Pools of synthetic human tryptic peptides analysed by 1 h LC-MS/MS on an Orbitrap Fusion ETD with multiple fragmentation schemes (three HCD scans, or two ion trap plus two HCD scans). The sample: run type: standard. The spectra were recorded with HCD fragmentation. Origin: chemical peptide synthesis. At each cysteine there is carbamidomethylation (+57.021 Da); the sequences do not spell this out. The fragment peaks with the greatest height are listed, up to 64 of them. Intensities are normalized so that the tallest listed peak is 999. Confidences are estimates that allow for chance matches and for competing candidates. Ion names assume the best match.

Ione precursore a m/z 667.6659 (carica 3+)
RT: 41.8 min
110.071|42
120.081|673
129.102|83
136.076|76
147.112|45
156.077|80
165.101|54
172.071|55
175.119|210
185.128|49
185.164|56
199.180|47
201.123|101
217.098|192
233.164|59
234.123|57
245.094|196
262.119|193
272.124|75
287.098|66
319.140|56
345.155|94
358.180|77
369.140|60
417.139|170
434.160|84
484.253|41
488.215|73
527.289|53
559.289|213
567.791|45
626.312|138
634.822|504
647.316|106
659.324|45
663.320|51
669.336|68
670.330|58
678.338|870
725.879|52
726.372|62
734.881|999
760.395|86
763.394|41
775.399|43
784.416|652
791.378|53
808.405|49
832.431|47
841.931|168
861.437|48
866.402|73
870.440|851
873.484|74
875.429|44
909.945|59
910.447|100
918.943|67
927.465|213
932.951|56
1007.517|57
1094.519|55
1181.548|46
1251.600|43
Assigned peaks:
120.081: immonium F
136.076: immonium Y
172.071: int. NG
175.119: y1
201.123: int. LS
234.123: a2
245.094: b2-NH3
262.119: b2
272.124: int. GDV
287.098: int. NGD
319.140: b3
417.139: b4-NH3
626.312: y10-NH3²⁺
634.822: y10²⁺
663.320: y5-NH3
669.336: y11-H2O²⁺
678.338: y11²⁺
725.879: y12-H2O²⁺
726.372: y12-NH3²⁺
734.881: y12²⁺
784.416: y13²⁺
791.378: y6-NH3
808.405: y6
841.931: y14²⁺
861.437: y15-H2O²⁺
870.440: y15²⁺
918.943: y16-NH3²⁺
927.465: y16²⁺
Proposed peptide: FNGDVLSPSYIQSFRDR [99%]
PTMs: none
Monoisotopic mass: 1999.9752 Da
Precursor mass error: +0.3 ppm
Explained intensity: 73%
Backbone bonds with an ion: 9 of 16
Precursor neutral mass: 1999.976 Da
Residues the ladder does not order: P8-I11, Q12-D16